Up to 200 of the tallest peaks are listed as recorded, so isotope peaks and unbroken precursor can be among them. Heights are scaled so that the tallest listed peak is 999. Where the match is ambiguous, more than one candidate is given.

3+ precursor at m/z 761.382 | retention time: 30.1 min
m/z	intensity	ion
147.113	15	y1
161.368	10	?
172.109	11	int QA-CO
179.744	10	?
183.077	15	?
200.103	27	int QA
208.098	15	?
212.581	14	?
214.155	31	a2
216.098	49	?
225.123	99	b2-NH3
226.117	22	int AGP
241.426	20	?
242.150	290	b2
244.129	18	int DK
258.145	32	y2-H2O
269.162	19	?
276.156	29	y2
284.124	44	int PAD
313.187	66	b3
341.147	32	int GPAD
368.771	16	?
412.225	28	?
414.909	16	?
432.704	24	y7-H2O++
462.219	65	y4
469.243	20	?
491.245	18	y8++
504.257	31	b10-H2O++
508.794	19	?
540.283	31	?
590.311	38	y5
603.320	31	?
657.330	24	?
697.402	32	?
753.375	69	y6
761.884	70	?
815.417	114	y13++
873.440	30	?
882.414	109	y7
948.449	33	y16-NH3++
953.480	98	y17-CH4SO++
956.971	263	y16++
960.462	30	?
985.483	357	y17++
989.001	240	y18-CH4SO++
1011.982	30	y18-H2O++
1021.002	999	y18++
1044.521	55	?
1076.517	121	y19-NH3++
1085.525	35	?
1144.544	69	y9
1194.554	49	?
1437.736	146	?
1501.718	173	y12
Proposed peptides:
1) IQAGPADKPM[Oxidation]IYVEYKGEEK - 99%
Modifications: oxidation on M10
Molecular formula: C102H160N24O33S
Cleavages seen: 13 of 19
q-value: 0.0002

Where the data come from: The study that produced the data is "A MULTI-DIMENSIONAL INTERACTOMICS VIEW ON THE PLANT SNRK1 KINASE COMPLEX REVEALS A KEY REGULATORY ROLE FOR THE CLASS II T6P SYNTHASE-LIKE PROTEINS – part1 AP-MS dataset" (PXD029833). The sample was sourced from Arabidopsis thaliana. GSrhino tag affinity purification on IgG magnetic beads from total protein extracts (some with DSP cross-linking or digitonin, or TAP), on-bead or in-solution Trypsin/Lys-C digestion, label-free LC-MS/MS on LTQ Orbitrap Velos or Q Exactive. The proteins had been digested by trypsin.